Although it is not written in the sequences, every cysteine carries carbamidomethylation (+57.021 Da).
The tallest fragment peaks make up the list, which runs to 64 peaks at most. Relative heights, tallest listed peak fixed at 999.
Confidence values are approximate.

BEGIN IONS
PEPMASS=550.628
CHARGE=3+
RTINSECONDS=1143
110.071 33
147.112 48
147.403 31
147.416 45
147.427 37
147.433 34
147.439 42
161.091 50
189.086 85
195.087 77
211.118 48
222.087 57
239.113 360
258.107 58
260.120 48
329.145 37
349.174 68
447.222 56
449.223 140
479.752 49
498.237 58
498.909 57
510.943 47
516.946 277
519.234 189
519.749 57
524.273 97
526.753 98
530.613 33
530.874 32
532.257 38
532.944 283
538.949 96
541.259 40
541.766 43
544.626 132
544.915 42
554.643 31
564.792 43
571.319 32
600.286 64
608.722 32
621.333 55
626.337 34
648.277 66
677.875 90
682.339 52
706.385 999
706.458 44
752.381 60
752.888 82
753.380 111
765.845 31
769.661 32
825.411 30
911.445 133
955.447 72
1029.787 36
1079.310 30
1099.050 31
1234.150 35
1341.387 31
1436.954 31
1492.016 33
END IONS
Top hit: THGLLQASRPQAQDK, 90%
Chemical formula: C69H116N24O23; Calculated mass: 1648.8645 Da; Explained intensity: 42%; Measured neutral mass: 1648.862 Da
Fragment assignments: 706.39: y13(2+), 239.11: b2, 516.95: y14(3+), 544.63: precursor-H2O(3+), 677.88: y12(2+), 752.89: b14(2+) M+1, 752.38: b14(2+), 621.33: y11(2+), 147.11: y1, 211.12: a2, 564.79: y10(2+), 110.07: imm(H)

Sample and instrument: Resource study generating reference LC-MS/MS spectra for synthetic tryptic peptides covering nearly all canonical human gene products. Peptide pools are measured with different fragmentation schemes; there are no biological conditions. Fragmentation: HCD. These are synthetic peptides, not a digest.